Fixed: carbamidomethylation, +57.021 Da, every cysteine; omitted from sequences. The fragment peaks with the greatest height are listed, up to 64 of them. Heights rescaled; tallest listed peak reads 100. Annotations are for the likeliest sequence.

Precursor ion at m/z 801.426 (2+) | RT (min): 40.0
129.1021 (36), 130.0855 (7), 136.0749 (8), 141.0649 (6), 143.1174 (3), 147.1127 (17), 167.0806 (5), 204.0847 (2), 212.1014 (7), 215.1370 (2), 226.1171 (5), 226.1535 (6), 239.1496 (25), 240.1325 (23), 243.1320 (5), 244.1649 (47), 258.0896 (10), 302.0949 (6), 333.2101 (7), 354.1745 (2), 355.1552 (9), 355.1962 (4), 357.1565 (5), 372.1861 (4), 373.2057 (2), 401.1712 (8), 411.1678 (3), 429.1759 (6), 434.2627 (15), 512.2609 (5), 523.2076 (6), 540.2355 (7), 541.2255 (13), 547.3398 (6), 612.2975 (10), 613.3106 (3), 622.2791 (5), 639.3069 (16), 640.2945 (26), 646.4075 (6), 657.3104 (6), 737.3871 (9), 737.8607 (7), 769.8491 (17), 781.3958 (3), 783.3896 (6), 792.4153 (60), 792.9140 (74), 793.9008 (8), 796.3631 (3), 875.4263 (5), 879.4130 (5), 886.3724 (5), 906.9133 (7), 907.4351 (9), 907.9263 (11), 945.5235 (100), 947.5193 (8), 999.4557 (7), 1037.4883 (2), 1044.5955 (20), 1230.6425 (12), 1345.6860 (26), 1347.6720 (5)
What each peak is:
129.1021	y(1)-18
130.0855	y(1)-17
147.1127	y(1)
215.1370	int. IT
239.1496	b(2)-18
240.1325	b(2)-17
302.0949	int. DGE
333.2101	y(3)
354.1745	b(3)-18
355.1552	b(3)-17
372.1861	b(3)
434.2627	y(4)
540.2355	b(5)-18
541.2255	b(5)-17
547.3398	y(5)
613.3106	int. PSDVIT
639.3069	b(6)-18
640.2945	b(6)-17
646.4075	y(6)
657.3104	b(6)
737.3871	y(14)^2
792.4153	prec-18^2
792.9140	prec-17^2
945.5235	y(9)
1037.4883	b(10)-18
1044.5955	y(10)
1230.6425	y(12)
1345.6860	y(13)
Candidate: QKDGEVPSDVITSVK
Estimated confidence: near certain
Mods: none | Matched intensity: 67% | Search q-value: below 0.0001 | Protein: Eukaryotic translation initiation factor 3 subunit C (A0A7M7QF20) | Protein positions: 496-510 | Taxon: Nasonia vitripennis

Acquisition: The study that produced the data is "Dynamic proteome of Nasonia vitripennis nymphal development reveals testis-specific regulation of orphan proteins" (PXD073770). The material is from Nasonia vitripennis. Protease for the digest: trypsin. Acquisition was done on Q Exactive HF.